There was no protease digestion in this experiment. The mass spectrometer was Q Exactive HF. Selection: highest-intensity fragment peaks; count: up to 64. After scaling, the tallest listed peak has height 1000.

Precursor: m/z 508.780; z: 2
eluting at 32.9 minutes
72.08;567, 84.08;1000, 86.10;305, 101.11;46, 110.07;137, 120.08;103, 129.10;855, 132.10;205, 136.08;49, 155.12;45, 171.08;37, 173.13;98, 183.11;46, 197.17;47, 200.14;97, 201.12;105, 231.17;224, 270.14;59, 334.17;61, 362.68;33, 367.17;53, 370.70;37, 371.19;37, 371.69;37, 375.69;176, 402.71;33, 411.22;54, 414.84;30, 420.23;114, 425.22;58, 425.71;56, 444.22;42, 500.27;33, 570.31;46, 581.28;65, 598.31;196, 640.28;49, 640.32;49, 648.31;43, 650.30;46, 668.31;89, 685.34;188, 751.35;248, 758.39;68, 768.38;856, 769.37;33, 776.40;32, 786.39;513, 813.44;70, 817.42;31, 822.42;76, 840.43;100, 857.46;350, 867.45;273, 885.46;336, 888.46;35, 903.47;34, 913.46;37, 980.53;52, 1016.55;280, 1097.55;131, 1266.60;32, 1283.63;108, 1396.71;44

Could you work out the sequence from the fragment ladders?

Precursor neutral mass is 1015.545 Da (m/z 508.780, charge state 2+).

y series from the C-terminal end, starting value H2O + H+ (19.018):
y1 132.10: +113.08 = L/I
y2 231.17: +99.07 = V
y(n) 817.42: +586.25 = a gap of unknown composition
y(n) 888.46: +71.04 = A
From the last y ion up to MH+: 128.09 = K

The b ions, taken from the N-terminus, build up from a proton (1.007):
b2 200.14: +199.13 = a gap (could be A + K, in either order)
b(n) 598.31: +398.17 = a gap of unknown composition
b(n) 685.34: +87.03 = S
b(n) 786.39: +101.05 = T
b(n) 885.46: +99.07 = V
What is left from the last b ion to MH+ less water: 113.08 = L/I

Result: KA<398.17>STVL, incomplete where a mass is shown. Read L as L or I.

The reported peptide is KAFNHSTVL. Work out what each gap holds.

Gap 398.17 -> FNH (398.170)
Its calculated mass is 1015.545 Da, and the precursor gives 1015.545.

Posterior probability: 0.99
Peak identities:
y1	132.10
y2	231.17
y7	817.42
y8	888.46
b2	200.14
b5	598.31
b6	685.34
b7	786.39
b8	885.46
b2-NH3	183.11
b4-NH3	444.22
b5-NH3	581.28
b6-NH3	668.31
b6-H2O++	334.17
b7-H2O	768.38
b7-NH3	769.37
b8-H2O	867.45
a1	101.11
a5	570.31
a7	758.39
a8	857.46
parent-NH3++	500.27
parent	1016.55
int(TV-CO)	173.13
int(TV)	201.12
immonium V	72.08
immonium K-NH3	84.08
immonium L/I	86.10
immonium H	110.07
immonium F	120.08